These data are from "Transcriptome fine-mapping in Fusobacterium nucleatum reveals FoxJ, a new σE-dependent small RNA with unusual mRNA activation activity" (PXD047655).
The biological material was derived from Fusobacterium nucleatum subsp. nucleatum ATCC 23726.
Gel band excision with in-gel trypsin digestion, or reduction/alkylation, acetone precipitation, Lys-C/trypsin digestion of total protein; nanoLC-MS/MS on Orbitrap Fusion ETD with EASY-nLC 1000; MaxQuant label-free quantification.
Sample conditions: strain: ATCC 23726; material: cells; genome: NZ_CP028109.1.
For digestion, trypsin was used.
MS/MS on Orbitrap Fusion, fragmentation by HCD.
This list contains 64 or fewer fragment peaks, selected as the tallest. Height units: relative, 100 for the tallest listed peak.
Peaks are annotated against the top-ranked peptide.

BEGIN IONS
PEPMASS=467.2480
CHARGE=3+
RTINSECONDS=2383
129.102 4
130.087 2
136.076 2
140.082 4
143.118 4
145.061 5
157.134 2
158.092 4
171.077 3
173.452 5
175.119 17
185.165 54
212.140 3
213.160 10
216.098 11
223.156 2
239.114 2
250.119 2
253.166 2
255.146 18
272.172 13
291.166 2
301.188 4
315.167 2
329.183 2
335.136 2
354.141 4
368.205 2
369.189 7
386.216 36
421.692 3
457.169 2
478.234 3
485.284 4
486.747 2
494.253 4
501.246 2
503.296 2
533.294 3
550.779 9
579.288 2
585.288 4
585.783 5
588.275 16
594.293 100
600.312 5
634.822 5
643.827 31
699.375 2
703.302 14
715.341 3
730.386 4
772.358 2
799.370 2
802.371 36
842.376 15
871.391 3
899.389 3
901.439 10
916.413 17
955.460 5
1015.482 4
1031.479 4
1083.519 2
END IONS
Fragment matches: 175.119 (y1 +R); 272.172 (y2 +P); 386.216 (y3 +N); 501.246 (y4 +D); 588.275 (y5 +S); 703.302 (y6 +D); 486.747 (y8(2+) +IR); 550.779 (y10(2+) +GA); 594.293 (y11(2+) +S); 643.827 (y12(2+) +V); 213.160 (b2 +IV); 158.092 (y1-NH3); 255.146 (y2-NH3); 368.205 (y3-H2O); 369.189 (y3-NH3); 842.376 (y7-NH3); 421.692 (y7-NH3(2+)); 955.460 (y8-NH3); 478.234 (y8-NH3(2+)); 1083.519 (y10-NH3); 585.288 (y11-H2O(2+)); 585.783 (y11-NH3(2+)); 634.822 (y12-H2O(2+)); 185.165 (a2); 145.061 (int(SG)); 216.098 (int(SGA)); 315.167 (int(VSGA)); 329.183 (int(SGAI))
Best hit: IVSGAIRDSDNPR, probability 99%
Molecular formula: C57H98N20O21; Calculated monoisotopic mass: 1398.7215 Da; Share of listed intensity explained: 71%; Backbone bonds with an ion: 10 of 12; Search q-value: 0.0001; Observed mass: 1398.722 Da